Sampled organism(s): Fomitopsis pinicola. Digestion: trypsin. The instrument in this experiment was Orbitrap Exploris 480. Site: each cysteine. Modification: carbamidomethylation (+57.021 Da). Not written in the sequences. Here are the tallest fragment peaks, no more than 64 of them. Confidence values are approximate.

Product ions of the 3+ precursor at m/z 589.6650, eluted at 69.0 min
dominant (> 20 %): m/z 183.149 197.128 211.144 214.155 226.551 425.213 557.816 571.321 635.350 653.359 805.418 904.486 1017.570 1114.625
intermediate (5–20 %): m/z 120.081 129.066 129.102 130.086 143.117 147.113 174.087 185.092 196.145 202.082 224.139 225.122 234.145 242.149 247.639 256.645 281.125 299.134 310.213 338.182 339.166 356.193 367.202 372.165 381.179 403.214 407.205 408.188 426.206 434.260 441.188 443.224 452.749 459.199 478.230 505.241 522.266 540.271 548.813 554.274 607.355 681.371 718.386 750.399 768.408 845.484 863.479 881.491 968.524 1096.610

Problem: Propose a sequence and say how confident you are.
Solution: QLNSPIPLVSFHSISK (confidence 0.99)

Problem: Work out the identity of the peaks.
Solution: y1 = 147.113; y2 = 234.145; y4 = 434.260; y5 = 571.321; y6 = 718.386; y7 = 805.418; y7++ = 403.214; y8 = 904.486; y8++ = 452.749; y9 = 1017.570; y10 = 1114.625; y10++ = 557.816; b2 = 242.149; b3 = 356.193; b4 = 443.224; b5 = 540.271; b6 = 653.359; y1-H2O = 129.102; y1-NH3 = 130.086; y10-H2O = 1096.610; y10-H2O++ = 548.813; b2-H2O = 224.139; b2-NH3 = 225.122; b3-H2O = 338.182; b3-NH3 = 339.166; b4-H2O = 425.213; b5-H2O = 522.266; b6-H2O = 635.350; b8-H2O = 845.484; a2 = 214.155; int. NS-CO = 174.087; int. PI-CO = 183.149; int. SP = 185.092; int. NS = 202.082; int. PI = 211.144; int. NSP-H2O = 281.125; int. NSP = 299.134; int. PLV = 310.213; int. SFH = 372.165; int. SFHS = 459.199; int. PLVSFH = 681.371; immonium F = 120.081

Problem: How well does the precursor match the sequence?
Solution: The theoretical m/z is 589.6648, which gives an error of +0.3 ppm.

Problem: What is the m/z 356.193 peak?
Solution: Peak m/z 356.193 -> b3: the first 3 residues (QLN), charge 1+.

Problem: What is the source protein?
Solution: Aminotransferase class I/classII large domain-containing protein (FOMPIDRAFT_1056176, S8DI93, Fomitopsis schrenkii), residues 283 to 298.

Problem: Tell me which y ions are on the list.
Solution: y1, y2, y4, y5, y6, y7, y8, y9 and y10.